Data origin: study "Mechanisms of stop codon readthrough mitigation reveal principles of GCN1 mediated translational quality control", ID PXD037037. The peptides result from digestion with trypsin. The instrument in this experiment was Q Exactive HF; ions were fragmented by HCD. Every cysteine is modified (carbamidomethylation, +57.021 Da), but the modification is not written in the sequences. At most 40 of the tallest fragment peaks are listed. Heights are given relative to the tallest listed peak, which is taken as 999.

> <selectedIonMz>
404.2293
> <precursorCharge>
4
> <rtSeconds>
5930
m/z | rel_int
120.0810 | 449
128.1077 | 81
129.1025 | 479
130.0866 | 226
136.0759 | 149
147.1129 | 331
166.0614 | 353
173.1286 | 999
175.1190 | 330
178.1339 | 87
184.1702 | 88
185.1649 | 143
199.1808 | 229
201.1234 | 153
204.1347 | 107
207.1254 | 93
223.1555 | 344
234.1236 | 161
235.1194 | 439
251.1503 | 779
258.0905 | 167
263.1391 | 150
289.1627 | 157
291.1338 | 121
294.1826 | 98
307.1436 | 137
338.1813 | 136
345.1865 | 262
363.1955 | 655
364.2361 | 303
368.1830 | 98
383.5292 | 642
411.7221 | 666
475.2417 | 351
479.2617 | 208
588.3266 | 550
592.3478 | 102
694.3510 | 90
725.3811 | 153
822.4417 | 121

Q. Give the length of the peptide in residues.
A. Number of residues: 13.

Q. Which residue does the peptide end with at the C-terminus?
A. That is arginine (R).

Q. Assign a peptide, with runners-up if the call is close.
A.
  SLLHIIDPHLHYR - near certain

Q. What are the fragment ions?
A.
136.0759	Imm-Y
173.1286	a(2)
175.1190	y(1)
201.1234	b(2)
338.1813	y(2)
363.1955	y(5)++
364.2361	int. LLH
411.7221	y(6)++
475.2417	y(3)
479.2617	int. HIID
588.3266	y(4)
725.3811	y(5)
822.4417	y(6)